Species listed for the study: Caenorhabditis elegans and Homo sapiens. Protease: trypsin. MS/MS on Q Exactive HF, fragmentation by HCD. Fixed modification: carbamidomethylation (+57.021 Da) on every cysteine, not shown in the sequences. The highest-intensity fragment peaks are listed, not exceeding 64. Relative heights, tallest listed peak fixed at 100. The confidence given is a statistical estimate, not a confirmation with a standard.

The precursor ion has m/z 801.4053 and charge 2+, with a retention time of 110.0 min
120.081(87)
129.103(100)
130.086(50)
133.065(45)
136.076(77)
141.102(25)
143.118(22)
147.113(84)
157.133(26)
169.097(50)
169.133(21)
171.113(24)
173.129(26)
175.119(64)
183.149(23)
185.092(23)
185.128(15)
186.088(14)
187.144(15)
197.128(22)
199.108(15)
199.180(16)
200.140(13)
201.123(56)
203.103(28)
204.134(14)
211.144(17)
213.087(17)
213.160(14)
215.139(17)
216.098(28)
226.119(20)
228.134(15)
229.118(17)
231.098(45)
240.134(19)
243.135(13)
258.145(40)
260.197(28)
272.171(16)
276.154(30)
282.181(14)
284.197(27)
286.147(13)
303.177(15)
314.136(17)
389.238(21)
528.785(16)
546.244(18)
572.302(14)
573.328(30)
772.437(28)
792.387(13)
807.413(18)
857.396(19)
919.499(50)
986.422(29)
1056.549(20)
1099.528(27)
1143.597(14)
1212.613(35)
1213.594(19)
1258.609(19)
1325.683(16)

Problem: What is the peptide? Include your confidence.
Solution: TELDSHFENLLQR [99%]

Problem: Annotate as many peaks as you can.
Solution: 120.081 is imm F, 175.119 is y1, 203.103 is a2, 213.087 is b2-H2O, 231.098 is b2, 286.147 is y2-NH3, 303.177 is y2, 528.785 is y8²⁺, 546.244 is b5, 572.302 is y9²⁺, 772.437 is y6, 792.387 is precursor-H2O²⁺, 919.499 is y7, 1056.549 is y8, 1143.597 is y9, 1258.609 is y10